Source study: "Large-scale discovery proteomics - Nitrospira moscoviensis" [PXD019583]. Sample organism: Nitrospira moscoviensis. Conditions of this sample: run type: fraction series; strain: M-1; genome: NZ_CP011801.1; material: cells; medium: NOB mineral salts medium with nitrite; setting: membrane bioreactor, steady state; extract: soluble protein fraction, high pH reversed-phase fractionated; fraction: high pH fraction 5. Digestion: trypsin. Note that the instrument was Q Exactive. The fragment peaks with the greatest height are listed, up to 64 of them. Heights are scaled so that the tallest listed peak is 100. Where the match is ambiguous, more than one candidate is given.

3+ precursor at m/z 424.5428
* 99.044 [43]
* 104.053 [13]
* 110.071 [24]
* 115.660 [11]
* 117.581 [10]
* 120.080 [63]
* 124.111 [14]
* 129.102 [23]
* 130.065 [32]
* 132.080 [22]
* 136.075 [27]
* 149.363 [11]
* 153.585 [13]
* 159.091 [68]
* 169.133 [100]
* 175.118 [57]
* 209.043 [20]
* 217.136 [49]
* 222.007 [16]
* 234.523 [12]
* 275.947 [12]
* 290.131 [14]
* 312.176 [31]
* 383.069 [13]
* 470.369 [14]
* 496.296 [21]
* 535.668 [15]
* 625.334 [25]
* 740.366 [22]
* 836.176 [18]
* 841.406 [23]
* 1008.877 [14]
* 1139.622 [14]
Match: LMWTDEALHR
Estimated probability: 99%
PTMs: none | Elemental formula: C56H86N16O16S | Calculated mass: 1270.6128 Da | Share of listed intensity explained: 39% | Bond coverage: 6 of 9 | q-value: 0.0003 | Protein's organism: Nitrospira moscoviensis | Precursor neutral mass: 1270.607 Da | Residues whose order the peaks leave open: L1-W3, A7-L8
Peak assignments:
  159.091 imm W
  175.118 y1
  217.136 a2
  312.176 y2
  625.334 y5
  110.071 imm H
  841.406 y7
  740.366 y6
  496.296 y4
  104.053 imm M